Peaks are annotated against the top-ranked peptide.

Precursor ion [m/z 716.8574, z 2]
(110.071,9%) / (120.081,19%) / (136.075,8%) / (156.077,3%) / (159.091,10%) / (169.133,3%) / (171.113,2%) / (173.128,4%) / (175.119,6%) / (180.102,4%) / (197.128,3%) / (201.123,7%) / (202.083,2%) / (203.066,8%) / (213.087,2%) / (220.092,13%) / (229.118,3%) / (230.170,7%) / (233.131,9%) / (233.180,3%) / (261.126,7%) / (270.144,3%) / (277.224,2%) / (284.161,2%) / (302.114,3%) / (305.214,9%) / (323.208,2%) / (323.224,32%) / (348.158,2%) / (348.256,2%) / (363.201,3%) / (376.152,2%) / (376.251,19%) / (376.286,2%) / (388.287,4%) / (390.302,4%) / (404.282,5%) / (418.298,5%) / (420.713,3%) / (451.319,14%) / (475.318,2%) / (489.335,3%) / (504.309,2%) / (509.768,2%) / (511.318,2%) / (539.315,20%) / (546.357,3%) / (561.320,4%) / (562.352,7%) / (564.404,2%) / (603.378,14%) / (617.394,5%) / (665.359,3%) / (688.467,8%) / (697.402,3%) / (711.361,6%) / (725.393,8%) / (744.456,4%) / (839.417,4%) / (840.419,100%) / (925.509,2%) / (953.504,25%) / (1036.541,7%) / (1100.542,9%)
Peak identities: 220.092 = y2, 376.251 = b1, 539.315 = b2, 725.393 = b3, 840.419 = b4, 953.504 = b5, 1100.542 = b6, 202.083 = y2-H2O, 203.066 = y2-NH3, 1036.541 = b6-CH4SO, 348.256 = a1, 511.318 = a2, 697.402 = a3, 925.509 = a5, 173.128 = int(IS-CO), 201.123 = int(IS), 229.118 = int(DI), 233.131 = int(IM[Oxidation]-CO), 261.126 = int(IM[Oxidation]), 302.114 = int(WD), 348.158 = int(M[Oxidation]IS), 376.152 = int(DIM[Oxidation]), 136.075 = imm(Y), 159.091 = imm(W), 305.214 = cleaved tag
Putative peptide: [TMTpro]-AYWDIM[Oxidation]ISN
Conf.: high
PTMs: a TMTpro tag on the N-terminus and oxidation on M6; Molecular formula: C59[13C]7H98N12[15N]2O19S; Calculated monoisotopic mass: 1431.7029 Da; Mass error: -1.8 ppm; Matched intensity: 57%; Bond coverage: 7 of 8; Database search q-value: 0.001; Protein's organism: Homo sapiens; Measured neutral mass: 1431.700 Da; Stretches of unproven order: S8-N9

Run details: Origin (species): Homo sapiens. Digestion protease: trypsin. MS/MS on Orbitrap Exploris 480, fragmentation by HCD.